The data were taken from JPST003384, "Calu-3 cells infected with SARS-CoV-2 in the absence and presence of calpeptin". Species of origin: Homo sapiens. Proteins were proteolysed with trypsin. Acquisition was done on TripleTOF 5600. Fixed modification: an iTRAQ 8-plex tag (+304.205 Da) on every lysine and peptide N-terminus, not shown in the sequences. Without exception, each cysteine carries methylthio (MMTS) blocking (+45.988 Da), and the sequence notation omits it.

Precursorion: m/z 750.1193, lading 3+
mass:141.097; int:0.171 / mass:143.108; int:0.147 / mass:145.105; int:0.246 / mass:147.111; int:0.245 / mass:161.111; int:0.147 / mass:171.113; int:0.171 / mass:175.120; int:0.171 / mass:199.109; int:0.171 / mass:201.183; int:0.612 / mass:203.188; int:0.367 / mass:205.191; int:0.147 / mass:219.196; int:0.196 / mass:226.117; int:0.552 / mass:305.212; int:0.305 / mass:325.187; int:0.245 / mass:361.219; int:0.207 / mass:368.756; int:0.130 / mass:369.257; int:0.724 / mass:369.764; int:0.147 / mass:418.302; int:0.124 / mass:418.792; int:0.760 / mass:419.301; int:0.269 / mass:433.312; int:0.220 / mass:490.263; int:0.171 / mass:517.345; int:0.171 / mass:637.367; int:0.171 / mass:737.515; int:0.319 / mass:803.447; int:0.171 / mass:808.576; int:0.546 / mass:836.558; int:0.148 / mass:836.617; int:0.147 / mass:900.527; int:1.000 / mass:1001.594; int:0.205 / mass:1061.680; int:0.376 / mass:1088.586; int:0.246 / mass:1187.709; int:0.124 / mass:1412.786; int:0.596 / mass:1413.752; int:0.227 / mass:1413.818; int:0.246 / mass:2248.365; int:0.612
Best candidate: KVPQVSTPTLVEVSR
Estimated probability: 99%
PTMs: only the fixed ones
Formula: C86[13C]14H174N26[15N]2O29
Theoretical neutral mass: 2247.3412 Da
Backbone bonds with an ion: 9 of 14
Precursor neutral mass: 2247.336 Da
Labelled peaks: y8 900.527; b2++ 418.792; b1++ 369.257; y13 1412.786; PQ internal 226.117; a2 808.576; b4 1061.680; b1 737.515; whole tag 305.212; y10 1088.586; VPQ internal 325.187; y3 361.219; y1 175.120; TP-CO internal 171.113; TP internal 199.109; y4 490.263; y7 803.447